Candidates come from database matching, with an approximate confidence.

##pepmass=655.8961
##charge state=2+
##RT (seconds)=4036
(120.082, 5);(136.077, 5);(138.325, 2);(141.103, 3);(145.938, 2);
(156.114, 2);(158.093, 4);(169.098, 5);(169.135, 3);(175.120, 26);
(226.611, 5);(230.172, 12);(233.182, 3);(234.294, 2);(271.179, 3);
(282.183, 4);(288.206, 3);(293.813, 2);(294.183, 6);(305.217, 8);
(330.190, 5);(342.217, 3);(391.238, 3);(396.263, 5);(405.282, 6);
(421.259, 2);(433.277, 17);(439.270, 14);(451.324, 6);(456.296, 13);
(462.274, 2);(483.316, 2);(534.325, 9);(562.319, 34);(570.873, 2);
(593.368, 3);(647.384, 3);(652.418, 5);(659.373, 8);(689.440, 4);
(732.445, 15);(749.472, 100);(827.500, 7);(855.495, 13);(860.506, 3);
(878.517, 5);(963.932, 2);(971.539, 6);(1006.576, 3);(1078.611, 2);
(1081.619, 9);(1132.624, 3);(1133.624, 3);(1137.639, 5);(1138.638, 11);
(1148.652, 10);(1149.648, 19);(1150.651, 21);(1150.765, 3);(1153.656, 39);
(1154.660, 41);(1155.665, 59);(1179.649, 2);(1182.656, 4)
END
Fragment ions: y1+ = 175.120, y2+ = 288.206, y4+ = 456.296, y6+ = 652.418, y7+ = 749.472, y8+ = 878.517, b1+ = 433.277, b2+ = 562.319, b3+ = 659.373, b5+ = 855.495, y1-NH3+ = 158.093, y2-NH3+ = 271.179, y3-NH3+ = 342.217, y4-NH3+ = 439.270, y7-NH3+ = 732.445, y8-H2O+ = 860.506, a1+ = 405.282, a2+ = 534.325, a5+ = 827.500, p-NH3++ = 647.384, internal PA-CO = 141.103, internal PA = 169.098, internal PAL = 282.183, internal PPV = 294.183, internal PPVP = 391.238, internal PPVPA = 462.274, intact tag = 305.217
Possible identities:
- [TMTpro]-QEPPVPALR (confidence 0.99)
Chemical formula: C53[13C]7H100N14[15N]2O16 | Precursor mass error: +7.4 ppm | Intensity explained: 51% | Protein match: Protocadherin-16 (Dchs1, E9PVD3) | Residues: 1472-1480 | Precursor neutral mass: 1309.778 Da

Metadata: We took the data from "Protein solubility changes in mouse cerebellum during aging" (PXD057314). The sample was obtained from Mus musculus. Sample conditions: run type: fraction series; material: cerebellum; fraction: 54. Digestion: trypsin. Precursors were fragmented using HCD; instrument: Orbitrap Exploris 480.